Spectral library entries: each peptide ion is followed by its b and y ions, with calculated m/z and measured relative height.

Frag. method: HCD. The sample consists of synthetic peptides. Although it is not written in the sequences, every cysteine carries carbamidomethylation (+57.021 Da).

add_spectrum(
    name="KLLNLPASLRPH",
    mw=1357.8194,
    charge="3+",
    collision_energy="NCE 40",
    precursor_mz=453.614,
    msms=[(156.077, 40, "y1"), (242.186, 9, "b2"), (253.130, 51, "y2"), (261.661, 2, "y4(2+)"), (305.177, 5, "y5(2+)"), (340.696, 2, "y6(2+)"), (355.270, 16, "b3"), (389.222, 31, "y7(2+)"), (409.231, 13, "y3"), (445.764, 1, "y8(2+)"), (469.313, 22, "b4"), (522.315, 22, "y4"), (582.397, 38, "b5"), (609.347, 88, "y5"), (680.384, 93, "y6"), (750.487, 2, "b7"), (777.437, 100, "y7"), (890.521, 5, "y8"), (1004.564, 4, "y9")]
)

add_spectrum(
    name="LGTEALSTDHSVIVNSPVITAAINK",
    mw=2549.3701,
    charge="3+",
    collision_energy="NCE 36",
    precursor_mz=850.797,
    msms=[(131.081, 4, "y2(2+)"), (147.113, 17, "y1"), (171.113, 41, "b2"), (261.156, 100, "y2"), (272.160, 32, "b3"), (374.240, 46, "y3"), (401.203, 15, "b4"), (445.277, 46, "y4"), (463.787, 14, "y9(2+)"), (472.240, 24, "b5"), (516.314, 49, "y5"), (556.765, 13, "b11(2+)"), (585.324, 8, "b6"), (606.299, 9, "b12(2+)"), (617.362, 91, "y6"), (730.446, 79, "y7"), (829.514, 23, "y8"), (888.431, 11, "b9"), (926.567, 73, "y9"), (1013.599, 22, "y10"), (1025.490, 14, "b10"), (1112.522, 33, "b11"), (1127.642, 30, "y11"), (1211.590, 51, "b12"), (1226.710, 14, "y12"), (1324.674, 34, "b13"), (1423.743, 9, "b14"), (1624.818, 5, "b16")]
)

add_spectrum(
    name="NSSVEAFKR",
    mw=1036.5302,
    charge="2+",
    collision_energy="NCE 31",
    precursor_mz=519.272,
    msms=[(175.119, 27, "y1"), (202.082, 61, "b2"), (289.114, 10, "b3"), (303.214, 10, "y2"), (325.685, 7, "y5(2+)"), (375.219, 12, "y6(2+)"), (388.183, 2, "b4"), (418.735, 41, "y7(2+)"), (450.282, 17, "y3"), (462.251, 66, "y8(2+)"), (521.319, 44, "y4"), (650.362, 100, "y5"), (749.430, 56, "y6"), (836.462, 93, "y7"), (923.495, 12, "y8")]
)

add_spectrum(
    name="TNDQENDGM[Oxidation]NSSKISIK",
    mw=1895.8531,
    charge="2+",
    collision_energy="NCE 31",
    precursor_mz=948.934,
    msms=[(147.113, 38, "y1"), (216.098, 30, "b2"), (260.197, 22, "y2"), (331.125, 40, "b3"), (347.229, 100, "y3"), (459.183, 25, "b4"), (460.313, 42, "y4"), (588.226, 7, "b5"), (588.408, 9, "y5"), (675.440, 21, "y6"), (762.472, 13, "y7"), (783.875, 10, "y14(2+)"), (817.296, 10, "b7"), (841.388, 27, "y15(2+)"), (876.515, 25, "y8"), (1080.572, 40, "y10"), (1195.599, 11, "y11")]
)